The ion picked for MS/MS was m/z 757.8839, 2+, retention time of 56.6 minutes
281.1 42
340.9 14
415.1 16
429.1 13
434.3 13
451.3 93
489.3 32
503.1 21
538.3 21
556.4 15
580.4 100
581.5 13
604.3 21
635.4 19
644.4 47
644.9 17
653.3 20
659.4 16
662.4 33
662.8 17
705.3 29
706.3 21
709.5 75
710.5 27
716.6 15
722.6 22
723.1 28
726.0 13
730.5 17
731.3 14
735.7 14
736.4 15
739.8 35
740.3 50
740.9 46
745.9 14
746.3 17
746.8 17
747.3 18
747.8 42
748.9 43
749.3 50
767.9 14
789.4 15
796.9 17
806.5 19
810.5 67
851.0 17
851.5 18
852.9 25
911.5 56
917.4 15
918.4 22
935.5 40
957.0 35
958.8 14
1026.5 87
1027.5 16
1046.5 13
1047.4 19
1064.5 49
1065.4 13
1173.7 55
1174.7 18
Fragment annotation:
y1-NH3+ 434.3
y1+ 451.3
b4+ 489.3
y2+ 580.4
y2+ M+1 581.5
b5+ 604.3
y8++ 644.4
b6+ 705.3
y3+ 709.5
y3+ M+1 710.5
precursor-H2O++ 748.9
b7-NH3+ 789.4
b7+ 806.5
y4+ 810.5
y5+ 911.5
b8-H2O+ 917.4
b8-NH3+ 918.4
b8+ 935.5
y6+ 1026.5
y6+ M+1 1027.5
b9-H2O+ 1046.5
b9-NH3+ 1047.4
b9+ 1064.5
b9+ M+1 1065.4
y7+ 1173.7
y7+ M+1 1174.7
Candidate: NLNFDTTEEK(tmtpro) (99%)
PTMs: a TMTpro tag on K10; Chemical formula: C59[13C]7H104N14[15N]2O24; Bond coverage: 8 of 9; Protein match: Probable RNA-binding protein 19 (RBM19, Q9Y4C8); Protein positions: 736-745; Species: Homo sapiens; Order not fixed by the main ion series: N1-L2

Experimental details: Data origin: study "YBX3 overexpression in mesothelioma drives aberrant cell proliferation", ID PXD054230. Sample: Homo sapiens. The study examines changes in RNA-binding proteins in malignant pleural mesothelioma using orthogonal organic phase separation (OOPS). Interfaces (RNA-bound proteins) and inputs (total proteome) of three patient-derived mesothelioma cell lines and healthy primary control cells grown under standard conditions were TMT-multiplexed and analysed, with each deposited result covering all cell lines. Sample conditions: material: cultured cells; extract: OOPS interface (RNA-bound proteins); mixed conditions: mesothelioma patient-derived cell lines 7T, 8T, 13T and healthy primary control cells. Protease used: trypsin. The instrument in this experiment was Orbitrap Fusion Lumos; ions were fragmented by CID. Fragment masses are of low resolution, good to about 0.5 m/z.